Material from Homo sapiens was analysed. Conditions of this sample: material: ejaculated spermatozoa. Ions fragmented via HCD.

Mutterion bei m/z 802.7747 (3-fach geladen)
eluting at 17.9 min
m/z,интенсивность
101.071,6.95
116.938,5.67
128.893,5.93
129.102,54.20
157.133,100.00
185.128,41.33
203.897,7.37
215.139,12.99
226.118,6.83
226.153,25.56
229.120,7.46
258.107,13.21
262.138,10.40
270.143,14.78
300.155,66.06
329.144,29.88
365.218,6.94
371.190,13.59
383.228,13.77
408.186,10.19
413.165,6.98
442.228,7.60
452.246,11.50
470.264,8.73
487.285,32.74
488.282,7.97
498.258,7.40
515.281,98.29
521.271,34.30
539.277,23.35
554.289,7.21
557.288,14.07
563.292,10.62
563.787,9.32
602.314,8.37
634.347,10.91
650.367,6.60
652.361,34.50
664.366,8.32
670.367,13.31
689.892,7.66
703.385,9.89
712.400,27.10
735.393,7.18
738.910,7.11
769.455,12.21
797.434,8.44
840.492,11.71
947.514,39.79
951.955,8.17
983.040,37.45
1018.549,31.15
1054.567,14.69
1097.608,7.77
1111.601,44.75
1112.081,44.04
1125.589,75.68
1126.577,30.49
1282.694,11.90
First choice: ALDAAAGITRNVKPSQTPQPKDK 99%
Mods: none
Elemental formula: C103H176N32O34
Monoisotopic mass: 2405.3027 Da
Error: -0.2 ppm
Cleavages seen: 12 of 22
Observed mass: 2405.302 Da
Order taken from the database: A1-L2, G7-N11, V12-K13, S15-Q16, P18-Q19, P20-K21, D22-K23
Peak assignments:
| m/z | ion |
|---|---|
| 262.138 | y2 |
| 487.285 | y4 |
| 712.400 | y6 |
| 1125.589 | y10 |
| 563.292 | y10++ |
| 947.514 | y17++ |
| 983.040 | y18++ |
| 1018.549 | y19++ |
| 1111.601 | y21++ |
| 185.128 | b2 |
| 300.155 | b3 |
| 371.190 | b4 |
| 442.228 | b5 |
| 1054.567 | b11 |
| 689.892 | b14++ |
| 797.434 | b16++ |
| 129.102 | y1-H2O |
| 470.264 | y4-NH3 |
| 554.289 | y10-H2O++ |
| 157.133 | a2 |
| 215.139 | int IT |
| 226.118 | int PQ |
| 226.153 | int KP |
| 258.107 | int DAA |
| 329.144 | int DAAA |
| 101.071 | imm Q |